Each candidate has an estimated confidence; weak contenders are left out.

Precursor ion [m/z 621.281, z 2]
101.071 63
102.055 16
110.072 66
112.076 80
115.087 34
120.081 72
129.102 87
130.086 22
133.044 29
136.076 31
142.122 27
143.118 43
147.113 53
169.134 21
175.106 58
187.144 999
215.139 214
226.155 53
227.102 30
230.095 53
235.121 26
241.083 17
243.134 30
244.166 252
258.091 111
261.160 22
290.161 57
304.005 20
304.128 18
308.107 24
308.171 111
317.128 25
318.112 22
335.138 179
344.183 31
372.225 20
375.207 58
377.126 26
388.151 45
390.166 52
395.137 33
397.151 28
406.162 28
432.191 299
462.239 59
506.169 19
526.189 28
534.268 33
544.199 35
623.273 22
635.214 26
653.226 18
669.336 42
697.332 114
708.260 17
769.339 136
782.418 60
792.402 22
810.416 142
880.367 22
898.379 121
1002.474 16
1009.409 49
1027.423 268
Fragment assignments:
- 102.055: Imm-E
- 120.081: Imm-F
- 129.102: y1-H2O
- 130.086: y1-NH3
- 133.044: Imm-C(cam)
- 147.113: y1
- 187.144: a2
- 215.139: b2
- 226.155: y2-H2O
- 243.134: internal-LE
- 244.166: y2
- 308.107: internal-FC(+57.02)
- 344.183: b3
- 375.207: y3
- 377.126: internal-FC(+57.02)S-H2O
- 388.151: internal-EEF-H2O
- 395.137: internal-FC(+57.02)S
- 406.162: internal-EEF
- 462.239: y4
- 769.339: y6
- 880.367: y7-H2O
- 898.379: y7
- 1009.409: y8-H2O
- 1027.423: y8
Putative IDs:
#1 TLEEFC(+57.02)SMPK - high, 99%
Theoretical neutral mass: 1240.5468 Da; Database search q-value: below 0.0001; Stretches of unproven order: T1-L2, F5-C6

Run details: The sample originates from Helicobacter cinaedi CCUG 18818 = ATCC BAA-847. Conditions of this sample: strain: ATCC BAA-847. Digest: trypsin. Data acquired on Q Exactive HF.